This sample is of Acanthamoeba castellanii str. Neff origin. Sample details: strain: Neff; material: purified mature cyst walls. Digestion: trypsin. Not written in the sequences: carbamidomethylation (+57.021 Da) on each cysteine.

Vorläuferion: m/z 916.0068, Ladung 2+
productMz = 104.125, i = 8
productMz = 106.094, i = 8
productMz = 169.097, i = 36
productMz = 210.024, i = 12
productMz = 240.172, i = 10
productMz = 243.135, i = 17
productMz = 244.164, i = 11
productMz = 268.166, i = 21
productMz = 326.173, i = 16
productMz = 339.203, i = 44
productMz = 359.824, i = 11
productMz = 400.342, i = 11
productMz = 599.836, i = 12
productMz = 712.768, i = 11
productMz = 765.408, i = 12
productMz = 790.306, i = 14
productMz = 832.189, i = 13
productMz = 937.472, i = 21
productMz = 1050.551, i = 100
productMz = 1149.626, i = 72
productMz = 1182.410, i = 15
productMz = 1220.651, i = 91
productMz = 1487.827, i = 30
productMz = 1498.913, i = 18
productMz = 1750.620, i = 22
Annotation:
* 169.10 = int(PA)
* 243.14 = b2
* 244.16 = y2
* 268.17 = int(PAV)
* 326.17 = b3-H2O
* 339.20 = int(PAVA)
* 937.47 = y8
* 1050.55 = y9
* 1149.63 = y10
* 1220.65 = y11
* 1487.83 = y14
Proposed peptides:
1) ELTPAVAVLQMFLSSPK	90%
Modified residues: none
Calculated monoisotopic mass: 1829.9961 Da
Precursor mass error: +1.6 ppm
Share of listed intensity explained: 72%
Bonds covered: 7 of 16
From protein: Coatomer subunit gamma (ACA1_267280, L8H1U2)
Taxon: Acanthamoeba castellanii
Order taken from the database: E1-L2, P4-V6, Q10-S15, P16-K17